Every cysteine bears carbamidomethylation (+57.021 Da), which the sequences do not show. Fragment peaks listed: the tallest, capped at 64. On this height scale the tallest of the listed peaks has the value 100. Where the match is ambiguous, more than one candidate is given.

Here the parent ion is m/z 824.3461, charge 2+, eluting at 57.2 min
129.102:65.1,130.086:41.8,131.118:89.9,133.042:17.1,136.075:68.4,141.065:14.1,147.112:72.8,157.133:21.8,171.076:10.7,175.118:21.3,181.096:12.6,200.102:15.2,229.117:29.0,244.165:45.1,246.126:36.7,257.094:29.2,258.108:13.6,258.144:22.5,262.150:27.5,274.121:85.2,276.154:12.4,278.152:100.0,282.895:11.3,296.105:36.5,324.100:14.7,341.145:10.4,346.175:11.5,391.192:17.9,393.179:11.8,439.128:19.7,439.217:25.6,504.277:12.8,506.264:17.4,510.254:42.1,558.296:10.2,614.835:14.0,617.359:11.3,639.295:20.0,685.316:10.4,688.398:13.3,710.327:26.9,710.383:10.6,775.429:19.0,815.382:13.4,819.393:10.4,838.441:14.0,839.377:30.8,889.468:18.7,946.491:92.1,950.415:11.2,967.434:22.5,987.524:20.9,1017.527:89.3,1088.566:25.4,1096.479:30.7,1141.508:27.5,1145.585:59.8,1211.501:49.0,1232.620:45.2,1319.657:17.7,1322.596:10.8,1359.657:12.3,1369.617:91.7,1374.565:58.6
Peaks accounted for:
147.112: y1 +K
276.154: y2 +E
439.217: y3 +Y
510.254: y4 +A
639.295: y5 +E
710.327: y6 +A
839.377: y7 +E
967.434: y8 +Q
1096.479: y9 +E
1211.501: y10 +D
1374.565: y11 +Y
274.121: b2 +LC
129.102: y1-H2O
130.086: y1-NH3
258.144: y2-H2O
950.415: y8-NH3
246.126: a2
439.128: internal-CYD
133.042: immonium C(cam)
136.075: immonium Y
Peptide call: LCYDEQEAEAYEK
Match confidence: near certain, 99%
Could also be: none found
Chemical formula: C70H102N16O28S
Calculated monoisotopic mass: 1646.6770 Da
Mass error: +0.4 ppm
Share of listed intensity explained: 39%
Bonds covered: 11 of 12
From protein: Ubiquitin carboxyl-terminal hydrolase 4 (usp4, A0A671VQB3)
Taxon: Sparus aurata
Measured neutral mass: 1646.678 Da
Order taken from the database: L1-C2

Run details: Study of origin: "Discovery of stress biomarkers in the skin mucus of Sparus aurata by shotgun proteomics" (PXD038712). The sample was prepared from Sparus aurata. Sample details: material: skin mucus; treatment: hypoxia. The peptides result from digestion with trypsin. Spectra from Q Exactive.